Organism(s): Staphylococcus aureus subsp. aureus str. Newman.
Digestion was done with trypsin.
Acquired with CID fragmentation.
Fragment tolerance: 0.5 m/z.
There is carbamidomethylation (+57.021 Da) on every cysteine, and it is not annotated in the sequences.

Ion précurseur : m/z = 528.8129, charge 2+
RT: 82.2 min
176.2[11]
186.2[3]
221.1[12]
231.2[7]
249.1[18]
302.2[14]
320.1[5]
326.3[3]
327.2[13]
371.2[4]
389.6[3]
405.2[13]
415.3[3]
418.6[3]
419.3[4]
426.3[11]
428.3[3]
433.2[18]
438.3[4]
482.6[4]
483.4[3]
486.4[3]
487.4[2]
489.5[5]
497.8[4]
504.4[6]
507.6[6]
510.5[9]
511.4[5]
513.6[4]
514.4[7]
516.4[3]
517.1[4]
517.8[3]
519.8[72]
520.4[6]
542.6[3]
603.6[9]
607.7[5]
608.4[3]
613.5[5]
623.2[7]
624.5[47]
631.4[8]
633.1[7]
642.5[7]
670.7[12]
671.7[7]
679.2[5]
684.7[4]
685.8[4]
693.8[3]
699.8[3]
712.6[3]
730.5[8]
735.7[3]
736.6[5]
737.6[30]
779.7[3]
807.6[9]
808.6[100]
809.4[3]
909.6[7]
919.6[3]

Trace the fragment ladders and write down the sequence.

The precursor sits at m/z 528.8129 with charge 2+, so the neutral mass is 1055.611 Da.

y series (read from the C-terminus; start 19.018, water plus a proton):
y ion 327.2: +308.2 = an unread stretch
y ion 426.3: +99.1 = V
y ion 624.5: +198.2 = possibly P + T, or V + V (order not shown)
y ion 737.6: +113.1 = L/I
y ion 808.6: +71.0 = A
y ion 909.6: +101.0 = T
Gap from the last y ion to MH+: 147.0 = F

b ladder from the N-terminus, baseline proton = 1.007:
b2 249.1: +248.1 = possibly F + T, or M(+15.99) + T (order not shown)
b4 433.2: +184.1 = possibly A + L/I, or P + S (order not shown)
b6 631.4: +198.2 = possibly P + T, or V + V (order not shown)
b7 730.5: +99.1 = V
End of the b ladder to MH+ - H2O: 308.1 = an unread stretch

Reading, N- to C-terminus: FTAL[gap 198.2]V[gap 308.2] (unresolved stretches are given as masses). Any L could be I.

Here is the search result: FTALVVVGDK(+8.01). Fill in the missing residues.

VV weighs 198.137, for the gap of 198.2.
GDK(+8.01) weighs 308.158, for the gap of 308.2.
The peptide's calculated mass is 1055.611 Da.

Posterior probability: 0.99
Peak labels:
  327.2 y3
  426.3 y4
  624.5 y6
  737.6 y7
  808.6 y8
  909.6 y9
  249.1 b2
  433.2 b4
  631.4 b6
  730.5 b7
  231.2 b2-H2O
  302.2 b3-H2O
  415.3 b4-H2O
  514.4 b5-H2O
  613.5 b6-H2O
  712.6 b7-H2O
  221.1 a2
  504.4 a5
  405.2 y8^2 or a4
  519.8 precursor-H2O^2